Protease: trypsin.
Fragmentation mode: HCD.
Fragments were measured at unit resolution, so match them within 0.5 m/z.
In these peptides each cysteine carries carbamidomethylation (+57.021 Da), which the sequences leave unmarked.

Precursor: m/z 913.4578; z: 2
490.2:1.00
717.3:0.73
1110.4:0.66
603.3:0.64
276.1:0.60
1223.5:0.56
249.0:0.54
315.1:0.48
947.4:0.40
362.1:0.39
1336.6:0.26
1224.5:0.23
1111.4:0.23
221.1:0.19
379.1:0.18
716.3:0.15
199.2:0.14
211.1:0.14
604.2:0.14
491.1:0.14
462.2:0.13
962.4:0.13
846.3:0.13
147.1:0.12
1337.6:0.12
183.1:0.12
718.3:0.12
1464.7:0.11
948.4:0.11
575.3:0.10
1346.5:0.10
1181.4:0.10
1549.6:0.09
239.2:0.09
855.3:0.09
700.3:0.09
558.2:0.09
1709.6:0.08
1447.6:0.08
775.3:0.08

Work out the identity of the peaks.
276.1 y2, 717.3 y7, 846.3 y8, 947.4 y9, 1110.4 y10, 1223.5 y11, 1336.6 y12, 1464.7 y13, 249.0 b2, 362.1 b3, 490.2 b4, 603.3 b5, 716.3 b6, 700.3 y7-NH3, 1447.6 y13-NH3, 962.4 b8-H2O, 221.1 a2, 462.2 a4, 575.3 a5, 491.1 b4 13C, 604.2 b5 13C, 718.3 y7 13C, 948.4 y9 13C, 1111.4 y10 13C, 1224.5 y11 13C, 1337.6 y12 13C

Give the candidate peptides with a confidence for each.
(pyro)-QHLQLLYTEPGATDTR (prob. 99%)

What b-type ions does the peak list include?
b2, b3, b4, b5 and b6.